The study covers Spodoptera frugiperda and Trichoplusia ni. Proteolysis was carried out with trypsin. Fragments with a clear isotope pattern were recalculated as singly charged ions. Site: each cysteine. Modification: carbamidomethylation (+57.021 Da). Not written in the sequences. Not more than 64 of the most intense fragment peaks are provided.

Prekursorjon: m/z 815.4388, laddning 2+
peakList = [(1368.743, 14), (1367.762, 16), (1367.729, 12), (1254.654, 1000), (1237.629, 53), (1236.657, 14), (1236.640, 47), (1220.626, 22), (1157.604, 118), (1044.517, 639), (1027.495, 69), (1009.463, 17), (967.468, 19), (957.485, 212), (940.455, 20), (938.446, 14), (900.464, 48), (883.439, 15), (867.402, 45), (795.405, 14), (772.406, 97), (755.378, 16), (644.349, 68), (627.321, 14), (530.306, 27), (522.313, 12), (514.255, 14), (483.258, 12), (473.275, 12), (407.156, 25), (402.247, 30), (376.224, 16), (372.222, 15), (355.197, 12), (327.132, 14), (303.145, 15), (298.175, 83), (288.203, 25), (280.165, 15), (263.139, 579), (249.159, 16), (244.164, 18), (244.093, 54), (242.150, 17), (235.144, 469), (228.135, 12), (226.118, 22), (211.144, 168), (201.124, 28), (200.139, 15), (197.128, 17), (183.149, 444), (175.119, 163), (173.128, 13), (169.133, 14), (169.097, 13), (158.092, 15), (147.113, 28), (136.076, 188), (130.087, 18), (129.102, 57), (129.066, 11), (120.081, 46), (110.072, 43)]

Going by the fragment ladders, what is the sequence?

The precursor appears at m/z 815.4388 with charge 2+; its neutral mass is 1628.863 Da.

Starting from water plus a proton (19.018), the y series reads from the C-terminus:
y1 175.119: +156.101 = R
y2 288.203: +113.084 = L/I
y3 402.247: +114.044 = N
y4 530.306: +128.059 = Q
y5 644.349: +114.043 = N
y6 772.406: +128.057 = Q
y7 900.464: +128.058 = Q
y8 957.485: +57.021 = G
y9 1044.517: +87.032 = S
y10 1157.604: +113.087 = L/I
y11 1254.654: +97.050 = P
y12 1367.729: +113.075 = L/I
From the end of the y ladder to the whole peptide (MH+): 262.14 = possibly V + Y (order not shown)

b series, read from the N-terminus, beginning at a proton (1.007):
b2 263.139: +262.132 = possibly V + Y (order not shown)
b3 376.224: +113.085 = L/I
b4 473.275: +97.051 = P

Putting the steps together: <262.132>LPLSGQQNQNLR. This is not a full sequence. Read L as L or I.

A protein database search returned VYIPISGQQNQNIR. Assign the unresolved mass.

262.132: VY, 262.132 by calculation
The whole peptide comes to 1628.863 Da, against 1628.863 measured.

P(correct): 99%
Annotated peaks: 175.119 y1; 288.203 y2; 402.247 y3; 530.306 y4; 644.349 y5; 772.406 y6; 900.464 y7; 957.485 y8; 1044.517 y9; 1157.604 y10; 1254.654 y11; 1367.729 y12; 263.139 b2; 376.224 b3; 473.275 b4; 158.092 y1-17; 627.321 y5-17; 755.378 y6-17; 883.439 y7-17; 940.455 y8-17; 1027.495 y9-17; 514.255 y9-17(2+); 1236.640 y11-18; 1237.629 y11-17; 235.144 a2; 173.128 internal IS-28; 183.149 internal IP-28; 200.139 internal NI-28; 201.124 internal IS; 211.144 internal IP; 228.135 internal NI; 280.165 internal PIS-18; 298.175 internal PIS; 355.197 internal PISG; 483.258 internal PISGQ; 136.076 imm(Y); 1368.743 y12 13C